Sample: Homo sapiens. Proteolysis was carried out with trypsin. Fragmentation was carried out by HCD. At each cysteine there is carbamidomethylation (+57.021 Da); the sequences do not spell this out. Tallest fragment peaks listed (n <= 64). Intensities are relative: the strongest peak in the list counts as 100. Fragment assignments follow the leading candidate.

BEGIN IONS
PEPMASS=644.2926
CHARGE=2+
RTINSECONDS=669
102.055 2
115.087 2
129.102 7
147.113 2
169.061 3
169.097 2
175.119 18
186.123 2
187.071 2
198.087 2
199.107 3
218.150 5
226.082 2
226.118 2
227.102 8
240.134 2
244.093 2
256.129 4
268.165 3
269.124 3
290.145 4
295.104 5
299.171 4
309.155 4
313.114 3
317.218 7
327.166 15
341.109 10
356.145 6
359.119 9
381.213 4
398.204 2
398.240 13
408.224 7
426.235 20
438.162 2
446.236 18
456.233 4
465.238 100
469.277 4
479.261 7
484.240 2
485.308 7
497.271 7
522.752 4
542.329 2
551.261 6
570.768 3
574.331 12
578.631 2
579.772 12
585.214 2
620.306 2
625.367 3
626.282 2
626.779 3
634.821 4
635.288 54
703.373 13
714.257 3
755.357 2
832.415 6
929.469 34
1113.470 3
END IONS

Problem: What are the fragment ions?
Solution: 102.055 a1+, 169.061 b2-H2O+, 175.119 y1+, 186.123 internal-KG, 187.071 b2+, 199.107 internal-PE-CO, 226.082 b3-H2O+, 227.102 internal-PE, 244.093 b3+, 290.145 y2+, 341.109 b4-H2O+, 356.145 internal-PEE, 359.119 b4+, 438.162 b5-H2O+, 446.236 y4+, 456.233 y8-H2O++, 465.238 y8++, 484.240 internal-PEEK, 522.752 y9++, 551.261 y10++, 570.768 y11-H2O++, 574.331 y5+, 579.772 y11++, 585.214 b6+, 635.288 p-H2O++, 703.373 y6+, 714.257 b7+, 832.415 y7+, 929.469 y8+, 1113.470 b11+

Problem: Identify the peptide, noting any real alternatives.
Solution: EGGDPEEKGVDR, 0.99

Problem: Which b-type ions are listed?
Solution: b2, b3, b4, b6, b7 and b11.

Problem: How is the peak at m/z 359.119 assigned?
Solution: m/z: 359.119 | Ion: b4+ | Description: the first 4 residues (EGGD), charge 1+

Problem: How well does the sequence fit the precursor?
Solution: Referenced to the computed m/z of 644.2942, the error is -2.5 ppm.

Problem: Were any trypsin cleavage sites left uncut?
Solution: 1; cleavage was missed after K8.